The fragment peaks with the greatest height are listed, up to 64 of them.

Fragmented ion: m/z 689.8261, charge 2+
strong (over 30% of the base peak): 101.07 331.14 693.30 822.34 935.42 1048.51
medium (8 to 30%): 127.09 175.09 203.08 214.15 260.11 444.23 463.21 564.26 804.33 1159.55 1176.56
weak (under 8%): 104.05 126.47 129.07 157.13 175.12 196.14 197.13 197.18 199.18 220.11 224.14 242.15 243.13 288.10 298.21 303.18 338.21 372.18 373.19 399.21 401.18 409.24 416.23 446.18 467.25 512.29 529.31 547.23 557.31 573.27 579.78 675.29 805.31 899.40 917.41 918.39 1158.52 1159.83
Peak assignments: {"y1": 175.12, "y2": 303.18, "y3": 463.21, "y4": 564.26, "y5": 693.30, "y6": 822.34, "y7": 935.42, "y8": 1048.51, "y9": 1176.56, "b2": 203.08, "b3": 331.14, "b4": 444.23, "b5": 557.31, "y3-NH3": 446.18, "y4-NH3": 547.23, "y5-H2O": 675.29, "y6-H2O": 804.33, "y6-NH3": 805.31, "y7-H2O": 917.41, "y7-NH3": 918.39, "y9-NH3": 1159.55, "y9-H2O++": 579.78, "a2": 175.09, "a4": 416.23, "a5": 529.31, "QI-CO internal": 214.15, "QI internal": 242.15, "LE internal": 243.13, "MQ internal": 260.11, "LEE internal": 372.18, "MQI internal": 373.19, "imm(M)": 104.05}
Candidate: AMQILEETC(+57.02)QR (confidence 0.99)
Chemical formula: C55H95N17O20S2
Precursor error: -0.3 ppm
Share of listed intensity explained: 85%
Bond coverage: 9 of 10
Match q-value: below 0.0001
Species: Sordaria macrospora
Order not fixed by the main ion series: A1-M2

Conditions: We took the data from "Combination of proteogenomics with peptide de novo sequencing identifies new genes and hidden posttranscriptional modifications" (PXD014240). Sample organism: Sordaria macrospora. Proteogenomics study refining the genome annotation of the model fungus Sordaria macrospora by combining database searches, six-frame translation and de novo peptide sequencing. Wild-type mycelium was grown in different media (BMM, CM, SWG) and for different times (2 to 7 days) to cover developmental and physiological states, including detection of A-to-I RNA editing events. Sample conditions: strain: R19027 (wild type); genotype: wild type; genome: PRJNA391581; material: mycelium; time: 7 days; medium: BMM liquid medium; method: trypsin digestion, pH 8. Peptides were generated by digestion with trypsin.